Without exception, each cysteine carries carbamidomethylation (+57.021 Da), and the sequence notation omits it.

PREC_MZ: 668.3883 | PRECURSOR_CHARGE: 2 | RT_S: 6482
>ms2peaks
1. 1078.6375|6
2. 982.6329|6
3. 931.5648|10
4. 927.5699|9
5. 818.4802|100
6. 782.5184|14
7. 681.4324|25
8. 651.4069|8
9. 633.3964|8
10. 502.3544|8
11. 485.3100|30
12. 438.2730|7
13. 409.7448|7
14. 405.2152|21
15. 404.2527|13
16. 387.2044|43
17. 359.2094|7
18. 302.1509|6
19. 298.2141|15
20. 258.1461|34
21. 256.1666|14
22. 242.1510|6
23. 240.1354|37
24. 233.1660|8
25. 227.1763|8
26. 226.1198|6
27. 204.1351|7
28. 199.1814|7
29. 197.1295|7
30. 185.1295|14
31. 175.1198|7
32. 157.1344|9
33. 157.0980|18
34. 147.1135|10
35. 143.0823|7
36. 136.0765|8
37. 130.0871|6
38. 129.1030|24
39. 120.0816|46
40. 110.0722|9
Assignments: 147.1135 = y1, 404.2527 = y4, 818.4802 = y8, 409.7448 = y8^2, 931.5648 = y9, 1078.6375 = y10, 157.0980 = b1, 258.1461 = b2, 405.2152 = b3, 130.0871 = y1-NH3, 240.1354 = b2-H2O, 387.2044 = b3-H2O, 129.1030 = a1, 302.1509 = int PGF, 120.0816 = immonium F
Likeliest peptide: [+43.0058]-LTFIPGFIGSLK [0.99]
Mods: carbamylation on the N-terminus; Monoisotopic mass: 1334.7598 Da; Error: +1.7 ppm; Intensity explained: 60%; Cleavages seen: 6 of 11; Protein: Erbin (ERBIN, Q96RT1); Location: 219-230; Species: Homo sapiens; Order not shown by the fragments: P5-I8, G9-L11

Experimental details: The sample was obtained from Homo sapiens. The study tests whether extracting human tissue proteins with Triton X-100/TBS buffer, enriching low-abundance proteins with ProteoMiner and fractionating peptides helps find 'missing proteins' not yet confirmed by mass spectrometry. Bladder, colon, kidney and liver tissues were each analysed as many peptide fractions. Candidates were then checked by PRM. Sample details: material: bladder tissue; method: LC-MS/MS, Q Exactive HF. The sample was digested using trypsin. Fragmentation method: HCD.